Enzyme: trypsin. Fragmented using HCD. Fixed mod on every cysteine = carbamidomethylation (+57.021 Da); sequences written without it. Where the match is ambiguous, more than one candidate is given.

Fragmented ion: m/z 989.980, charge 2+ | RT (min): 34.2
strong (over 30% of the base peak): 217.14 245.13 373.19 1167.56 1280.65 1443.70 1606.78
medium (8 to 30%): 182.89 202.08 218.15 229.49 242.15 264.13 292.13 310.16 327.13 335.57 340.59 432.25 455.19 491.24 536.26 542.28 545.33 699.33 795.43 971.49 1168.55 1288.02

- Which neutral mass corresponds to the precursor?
  It comes to 1977.945 Da, via (m/z − 1.00728) × 2.

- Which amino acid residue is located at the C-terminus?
  K = lysine.

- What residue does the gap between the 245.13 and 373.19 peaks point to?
  Observed 128.06, residue mass 128.06, matched to glutamine (Q).

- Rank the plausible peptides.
  MIQYYINEESYLDVAK
Confidence in the match: confident, 99%

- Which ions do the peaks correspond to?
  a2 = 217.14 | y2 = 218.15 | int IQ = 242.15 | b2 = 245.13 | int QY-CO = 264.13 | int QY = 292.13 | int YY = 327.13 | b3 = 373.19 | y4 = 432.25 | b4 = 536.26 | y5 = 545.33 | b5 = 699.33 | y7 = 795.43 | y10 = 1167.56 | y11 = 1280.65 | y12 = 1443.70 | y13 = 1606.78